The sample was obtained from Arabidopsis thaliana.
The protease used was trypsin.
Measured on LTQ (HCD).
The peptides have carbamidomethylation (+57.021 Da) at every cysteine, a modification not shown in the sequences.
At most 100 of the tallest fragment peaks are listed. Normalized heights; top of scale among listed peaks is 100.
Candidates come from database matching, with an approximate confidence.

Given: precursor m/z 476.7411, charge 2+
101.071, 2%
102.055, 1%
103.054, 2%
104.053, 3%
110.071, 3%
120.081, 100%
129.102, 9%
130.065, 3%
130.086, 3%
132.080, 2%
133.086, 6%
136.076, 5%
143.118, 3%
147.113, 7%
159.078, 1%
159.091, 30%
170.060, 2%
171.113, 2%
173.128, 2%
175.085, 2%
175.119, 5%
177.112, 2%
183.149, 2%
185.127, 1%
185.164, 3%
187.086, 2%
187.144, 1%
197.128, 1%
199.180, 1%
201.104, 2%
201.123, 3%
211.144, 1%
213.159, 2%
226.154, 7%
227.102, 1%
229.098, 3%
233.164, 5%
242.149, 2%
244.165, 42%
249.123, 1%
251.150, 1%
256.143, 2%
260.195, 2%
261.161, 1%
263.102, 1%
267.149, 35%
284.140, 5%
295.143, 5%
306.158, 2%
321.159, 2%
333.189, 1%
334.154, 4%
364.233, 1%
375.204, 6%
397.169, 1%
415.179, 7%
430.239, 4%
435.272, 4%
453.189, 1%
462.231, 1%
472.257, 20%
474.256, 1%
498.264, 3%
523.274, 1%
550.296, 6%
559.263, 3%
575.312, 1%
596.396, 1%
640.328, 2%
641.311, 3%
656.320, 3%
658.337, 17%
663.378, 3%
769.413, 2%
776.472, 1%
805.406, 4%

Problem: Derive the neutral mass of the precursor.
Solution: Multiplying (m/z − 1.00728) by 2 gives a neutral mass of 951.468 Da.

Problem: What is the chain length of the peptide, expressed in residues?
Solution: 7 residues in total.

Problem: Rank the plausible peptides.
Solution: FFWPMPK
Estimated confidence: 99%

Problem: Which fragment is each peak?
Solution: Imm-M at 104.053, Imm-F at 120.081, y1-H2O at 129.102, y1-NH3 at 130.086, y1 at 147.113, Imm-W at 159.091, internal PM-CO at 201.104, y2-H2O at 226.154, internal PM at 229.098, y2 at 244.165, internal WP-CO at 256.143, a2 at 267.149, internal WP at 284.140, b2 at 295.143, internal FW-CO at 306.158, y5-NH3^2 at 321.159, internal FW at 334.154, y3 at 375.204, internal WPM at 415.179, y4 at 472.257, y5-NH3 at 641.311, y5 at 658.337, y6 at 805.406

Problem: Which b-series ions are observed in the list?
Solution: b2.

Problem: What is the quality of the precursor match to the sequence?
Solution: The theoretical m/z is 476.7411, which gives an error of 0.0 ppm.

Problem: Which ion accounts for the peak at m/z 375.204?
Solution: m/z 375.204, ion y3, the last 3 residues (MPK), charge 1+.

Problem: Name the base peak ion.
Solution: Ion Imm-F is the peak at m/z 120.081: the immonium ion of phenylalanine.